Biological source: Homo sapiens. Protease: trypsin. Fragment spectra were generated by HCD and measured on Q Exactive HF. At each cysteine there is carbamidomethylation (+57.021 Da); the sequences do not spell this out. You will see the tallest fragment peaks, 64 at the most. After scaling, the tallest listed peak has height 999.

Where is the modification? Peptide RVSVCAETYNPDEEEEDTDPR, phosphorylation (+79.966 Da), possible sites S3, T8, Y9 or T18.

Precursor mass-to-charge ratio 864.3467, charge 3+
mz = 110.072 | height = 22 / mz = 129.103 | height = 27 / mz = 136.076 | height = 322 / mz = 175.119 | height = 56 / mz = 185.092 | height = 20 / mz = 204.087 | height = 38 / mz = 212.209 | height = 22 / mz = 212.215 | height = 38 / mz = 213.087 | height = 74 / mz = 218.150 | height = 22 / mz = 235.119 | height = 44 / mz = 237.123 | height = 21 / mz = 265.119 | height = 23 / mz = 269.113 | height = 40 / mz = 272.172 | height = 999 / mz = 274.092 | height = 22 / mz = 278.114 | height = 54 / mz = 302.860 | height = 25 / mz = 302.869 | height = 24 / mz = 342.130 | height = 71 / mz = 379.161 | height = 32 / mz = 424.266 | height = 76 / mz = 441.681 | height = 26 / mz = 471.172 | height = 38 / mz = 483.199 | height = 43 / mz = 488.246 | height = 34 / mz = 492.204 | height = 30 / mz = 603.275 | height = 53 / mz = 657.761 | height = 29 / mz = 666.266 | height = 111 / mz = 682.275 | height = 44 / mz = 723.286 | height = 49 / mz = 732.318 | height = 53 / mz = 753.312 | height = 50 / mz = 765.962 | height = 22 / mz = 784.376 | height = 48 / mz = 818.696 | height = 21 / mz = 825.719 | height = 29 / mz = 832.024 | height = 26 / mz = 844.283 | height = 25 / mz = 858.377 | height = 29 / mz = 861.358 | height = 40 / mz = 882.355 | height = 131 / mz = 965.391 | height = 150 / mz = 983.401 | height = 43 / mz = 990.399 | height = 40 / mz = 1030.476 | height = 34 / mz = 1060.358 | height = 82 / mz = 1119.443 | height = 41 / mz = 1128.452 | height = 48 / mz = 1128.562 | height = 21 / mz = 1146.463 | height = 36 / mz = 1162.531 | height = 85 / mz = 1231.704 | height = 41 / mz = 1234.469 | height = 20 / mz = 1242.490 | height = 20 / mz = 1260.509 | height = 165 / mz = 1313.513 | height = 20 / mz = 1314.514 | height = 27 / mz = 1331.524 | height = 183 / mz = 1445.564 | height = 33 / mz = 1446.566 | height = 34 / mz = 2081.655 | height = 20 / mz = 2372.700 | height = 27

Supporting ion data: b5 at 682.275, b6 at 753.312 and b7 at 882.355. Fit: S3, not T8. On the basis of b5 at 682.275, b6 at 753.312 and b7 at 882.355, the site that fits is S3, not Y9. Judged by b7 at 882.355, b10 at 1260.509 and y11 at 1331.524, the fit is to S3 and not to T18. S3 carries the modification: RVS(ph)VCAETYNPDEEEEDTDPR.

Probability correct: 0.99
Ion assignments:
* 175.119 = y1
* 272.172 = y2
* 488.246 = y4
* 603.275 = y5
* 732.318 = y6
* 861.358 = y7
* 990.399 = y8
* 1119.443 = y9
* 1234.469 = y10
* 1331.524 = y11
* 666.266 = y11++
* 1445.564 = y12
* 723.286 = y12++
* 682.275 = b5
* 753.312 = b6
* 882.355 = b7
* 441.681 = b7++
* 983.401 = b8
* 492.204 = b8++
* 1146.463 = b9
* 1260.509 = b10
* 1313.513 = y11-H2O
* 424.266 = b4-H3PO4
* 784.376 = b7-H3PO4
* 965.391 = b8-H2O
* 483.199 = b8-H2O++
* 1128.452 = b9-H2O
* 1162.531 = b10-H3PO4
* 1242.490 = b10-H2O
* 185.092 = PD-CO internal
* 213.087 = PD internal
* 237.123 = TY-CO internal
* 265.119 = TY internal
* 278.114 = YN internal
* 342.130 = PDE internal
* 379.161 = TYN internal
* 471.172 = PDEE internal
* 136.076 = immonium Y
* 1314.514 = y11-H2O iso1
* 1446.566 = y12 iso1